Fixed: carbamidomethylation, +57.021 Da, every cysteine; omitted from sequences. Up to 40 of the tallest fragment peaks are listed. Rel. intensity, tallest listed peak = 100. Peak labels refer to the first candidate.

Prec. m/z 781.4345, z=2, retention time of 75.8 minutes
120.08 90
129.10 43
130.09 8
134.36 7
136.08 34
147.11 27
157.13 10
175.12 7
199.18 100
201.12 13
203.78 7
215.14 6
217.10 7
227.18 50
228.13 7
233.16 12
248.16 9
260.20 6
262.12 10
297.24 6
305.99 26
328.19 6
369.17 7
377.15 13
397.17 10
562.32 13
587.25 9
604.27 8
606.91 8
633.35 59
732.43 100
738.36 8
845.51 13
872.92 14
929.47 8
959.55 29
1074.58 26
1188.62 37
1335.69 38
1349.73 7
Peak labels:
120.08	imm(F)
129.10	y1-H2O+
130.09	y1-NH3+
147.11	y1+
199.18	a2+
215.14	int TI
227.18	b2+
228.13	int NI
260.20	y2+
262.12	int FN
377.15	int FND
562.32	y5+
633.35	y6+
732.43	y7+
845.51	y8+
959.55	y9+
1074.58	y10+
1188.62	y11+
1335.69	y12+
Candidate peptides:
  LIFNDNIVANSTIK (confidence 0.99)
Chemical formula: C70H116N18O22; Precursor error: +2.1 ppm; Explained intensity: 75%; Cleavages seen: 10 of 13; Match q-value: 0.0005; Organism: Clostridioides difficile; Residues whose order the peaks leave open: N10-T12

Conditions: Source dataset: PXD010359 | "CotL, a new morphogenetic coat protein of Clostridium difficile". Source organism: Clostridioides difficile 630. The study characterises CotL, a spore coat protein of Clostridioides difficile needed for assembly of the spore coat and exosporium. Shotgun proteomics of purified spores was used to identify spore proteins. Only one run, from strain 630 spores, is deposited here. Spore protein pellets in 8 M urea/100 mM NH4HCO3, sonicated, reduced (TCEP), alkylated (iodoacetamide), digested with Lys-C then trypsin, C18 desalted; nLC-1000 coupled to Q Exactive HF, DDA. Conditions of this sample: strain: 630; material: spores; extract: total spore proteins, urea 8 M. Proteolysis: trypsin. The instrument in this experiment was Q Exactive HF; ions were fragmented by HCD.